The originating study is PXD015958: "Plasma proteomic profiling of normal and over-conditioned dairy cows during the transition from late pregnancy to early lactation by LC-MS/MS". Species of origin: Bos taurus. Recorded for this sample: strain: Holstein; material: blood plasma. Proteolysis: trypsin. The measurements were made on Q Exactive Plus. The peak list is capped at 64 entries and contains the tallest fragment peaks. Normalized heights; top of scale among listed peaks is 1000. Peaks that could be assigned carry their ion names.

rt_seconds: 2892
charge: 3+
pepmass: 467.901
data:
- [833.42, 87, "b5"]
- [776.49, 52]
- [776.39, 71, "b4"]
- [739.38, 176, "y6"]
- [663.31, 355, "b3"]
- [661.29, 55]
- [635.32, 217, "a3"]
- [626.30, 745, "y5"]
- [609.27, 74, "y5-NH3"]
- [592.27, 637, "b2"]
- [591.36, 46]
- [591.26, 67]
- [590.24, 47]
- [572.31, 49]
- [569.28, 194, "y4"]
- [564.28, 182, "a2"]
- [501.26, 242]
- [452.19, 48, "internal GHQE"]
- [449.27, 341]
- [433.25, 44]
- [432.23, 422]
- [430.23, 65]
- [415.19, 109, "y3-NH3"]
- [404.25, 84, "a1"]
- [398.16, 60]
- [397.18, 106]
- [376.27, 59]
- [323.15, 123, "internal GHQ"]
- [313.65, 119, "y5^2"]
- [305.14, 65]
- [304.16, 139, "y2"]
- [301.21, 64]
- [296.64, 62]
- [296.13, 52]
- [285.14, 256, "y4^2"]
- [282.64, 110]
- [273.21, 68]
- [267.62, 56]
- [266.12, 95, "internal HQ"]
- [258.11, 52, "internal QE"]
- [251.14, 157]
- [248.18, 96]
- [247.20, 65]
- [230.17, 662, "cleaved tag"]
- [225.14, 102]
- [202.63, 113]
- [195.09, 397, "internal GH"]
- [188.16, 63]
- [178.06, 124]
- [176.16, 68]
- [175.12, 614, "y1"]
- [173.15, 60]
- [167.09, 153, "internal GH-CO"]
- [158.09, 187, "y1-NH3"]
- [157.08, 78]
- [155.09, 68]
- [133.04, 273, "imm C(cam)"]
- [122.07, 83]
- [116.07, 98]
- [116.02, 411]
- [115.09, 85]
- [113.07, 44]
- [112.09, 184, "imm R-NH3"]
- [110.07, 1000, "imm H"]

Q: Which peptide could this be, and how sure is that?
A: (tmt)-W(ox)C(cam)AIGHQER 90%